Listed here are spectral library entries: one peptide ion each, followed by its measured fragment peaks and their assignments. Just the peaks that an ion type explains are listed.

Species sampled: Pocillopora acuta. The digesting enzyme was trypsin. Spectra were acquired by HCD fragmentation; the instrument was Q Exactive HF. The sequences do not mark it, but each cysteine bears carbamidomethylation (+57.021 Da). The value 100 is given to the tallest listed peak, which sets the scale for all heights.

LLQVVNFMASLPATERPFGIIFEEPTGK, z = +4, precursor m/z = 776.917
1487.759: 21 y_27-17^2+ | 1334.690: 3 y_12 |
1103.589: 4 b_10 | 1085.580: 8 b_10-18 |
1080.572: 7 y_20^2+ | 1045.047: 6 y_19^2+ |
1016.553: 3 b_9 | 1001.535: 4 y_18^2+ |
944.995: 100 y_17^2+ | 936.489: 8 y_17-17^2+ |
935.983: 5 y_17-18^2+ | 928.507: 4 b_8-17 |
927.503: 3 b_8-18 | 920.472: 7 y_8 |
896.468: 9 y_16^2+ | 887.464: 3 y_16-18^2+ |
860.948: 10 y_15^2+ | 814.484: 22 b_7 |
810.420: 3 y_14^2+ | 807.389: 14 y_7 |
797.461: 5 b_7-17 | 667.417: 6 b_6 |
660.323: 6 y_6 | 630.330: 9 y_17^3+ |
555.290: 3 int. PATER | 553.374: 6 b_5 |
531.279: 7 y_5 | 513.265: 7 y_5-18 |
454.302: 5 b_4 | 402.235: 31 y_4 |
384.226: 5 y_4-18 | 355.234: 8 b_3 |
261.159: 3 int. IF | 228.135: 3 int. QV |
227.175: 6 b_2
Assignment confidence: very strong, 99%